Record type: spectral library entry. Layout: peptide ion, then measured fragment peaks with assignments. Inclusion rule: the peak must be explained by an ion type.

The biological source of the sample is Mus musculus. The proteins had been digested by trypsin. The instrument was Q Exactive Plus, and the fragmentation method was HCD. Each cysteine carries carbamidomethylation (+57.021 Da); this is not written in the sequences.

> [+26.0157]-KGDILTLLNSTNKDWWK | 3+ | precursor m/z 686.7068
-----
pico 147.112 intens. 68 (y1)
pico 155.118 intens. 45 (b1)
pico 159.091 intens. 76 (imm(W))
pico 187.144 intens. 28 (internal LT-CO)
pico 199.180 intens. 27 (internal IL-CO)
pico 202.082 intens. 8 (internal NS)
pico 215.139 intens. 17 (internal LT)
pico 227.175 intens. 20 (internal IL)
pico 228.133 intens. 16 (internal LN)
pico 310.137 intens. 10 (b3-NH3)
pico 327.167 intens. 31 (b3)
pico 333.192 intens. 49 (y2)
pico 423.223 intens. 17 (b4-NH3)
pico 440.250 intens. 34 (b4)
pico 519.271 intens. 55 (y3)
pico 536.306 intens. 21 (b5-NH3)
pico 553.332 intens. 45 (b5)
pico 589.780 intens. 8 (y9^2+)
pico 634.302 intens. 36 (y4)
pico 636.372 intens. 85 (b6-H2O)
pico 637.362 intens. 50 (b6-NH3)
pico 654.380 intens. 62 (b6)
pico 749.458 intens. 41 (b7-H2O)
pico 761.909 intens. 14 (b14-NH3^2+)
pico 762.395 intens. 14 (y5)
pico 767.466 intens. 100 (b7)
pico 863.472 intens. 16 (b15^2+)
pico 876.438 intens. 46 (y6)
pico 977.473 intens. 39 (y7)
pico 1064.513 intens. 42 (y8)
pico 1161.540 intens. 26 (y9-NH3)
pico 1178.561 intens. 74 (y9)
pico 1291.631 intens. 24 (y10)
-----
Certainty: 90%